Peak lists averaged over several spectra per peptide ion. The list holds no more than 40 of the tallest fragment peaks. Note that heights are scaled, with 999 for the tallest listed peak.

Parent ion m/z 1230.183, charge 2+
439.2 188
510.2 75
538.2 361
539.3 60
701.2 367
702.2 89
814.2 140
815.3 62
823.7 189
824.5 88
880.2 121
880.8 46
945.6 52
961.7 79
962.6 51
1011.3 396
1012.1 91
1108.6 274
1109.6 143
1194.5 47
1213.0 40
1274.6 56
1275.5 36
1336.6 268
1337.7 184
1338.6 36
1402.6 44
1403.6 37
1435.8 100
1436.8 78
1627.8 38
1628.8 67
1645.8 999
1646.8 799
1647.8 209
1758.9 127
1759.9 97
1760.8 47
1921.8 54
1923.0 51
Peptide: Q[Gln->pyro-Glu]VLDVYLPLVIDYFQGQIKPK
Match probability: 0.90
Other contenders: none found
PTMs: cyclisation to pyroglutamate on Q1 | Formula: C119H183N25O31 | Share of listed intensity explained: 85% | Cleavages seen: 8 of 20 | Source protein: Pulmonary surfactant-associated protein B (Sftpb, P22355) | Position in protein: 112-132 | Species: Rattus norvegicus
Annotation: b4 = 439.2; a5 = 510.2; b5 = 538.2; b5 isotope = 539.3; b6 = 701.2; b6 isotope = 702.2; b7 = 814.2; b7 isotope = 815.3; y14++ = 823.7; y15++ = 880.2; y8 = 945.6; y16++ = 961.7; y17++ = 1011.3; y9 = 1108.6; y9 isotope = 1109.6; y11 = 1336.6; y11 isotope = 1337.7; y12 = 1435.8; y12 isotope = 1436.8; y14-H2O = 1627.8; y14-NH3 = 1628.8; y14 = 1645.8; y14 isotope = 1646.8; y15 = 1758.9; y15 isotope = 1759.9

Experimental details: The sample under study is from Rattus norvegicus. Ion dissociation was performed by CID. Fragment m/z values are accurate only to about 0.5.